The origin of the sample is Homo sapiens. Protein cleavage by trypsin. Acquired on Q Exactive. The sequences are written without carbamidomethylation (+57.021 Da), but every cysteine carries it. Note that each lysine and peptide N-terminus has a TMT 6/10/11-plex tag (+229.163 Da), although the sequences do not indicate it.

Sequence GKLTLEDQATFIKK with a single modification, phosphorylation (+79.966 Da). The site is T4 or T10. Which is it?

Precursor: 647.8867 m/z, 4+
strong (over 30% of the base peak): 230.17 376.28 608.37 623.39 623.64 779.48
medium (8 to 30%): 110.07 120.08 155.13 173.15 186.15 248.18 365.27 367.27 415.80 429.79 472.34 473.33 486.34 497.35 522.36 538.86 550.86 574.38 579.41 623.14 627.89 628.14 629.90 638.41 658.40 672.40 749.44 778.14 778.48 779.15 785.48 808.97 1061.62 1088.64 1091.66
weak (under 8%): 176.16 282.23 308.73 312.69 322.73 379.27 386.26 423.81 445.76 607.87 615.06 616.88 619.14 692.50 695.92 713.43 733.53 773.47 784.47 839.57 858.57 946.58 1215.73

Modification site T10, peptide GKLTLEDQAT[Phospho]FIKK. The observation of b4^2+ at 429.79, b7^2+ at 608.37 and b8^2+ at 672.40 is consistent with T10 and inconsistent with T4.

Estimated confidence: 99%
Peaks accounted for:
- 230.17: cleaved tag
- 623.39: p-H3PO4^4+
- 608.37: b7^2+
- 623.64: p-H3PO4^4+ M+1
- 376.28: y1
- 429.79: b4^2+
- 672.40: b8^2+
- 550.86: b6^2+
- 749.44: b10-H3PO4^2+
- 497.35: y4^2+
- 120.08: immonium F
- 486.34: b5^2+
- 367.27: y2^2+
- 538.86: y5-H3PO4^2+
- 638.41: y7-H3PO4^2+
- 574.38: y6-H3PO4^2+
- 1215.73: b7
- 733.53: y2
- 379.27: b3^2+
- 695.92: y8-H3PO4^2+
- 423.81: y3^2+
- 322.73: b2^2+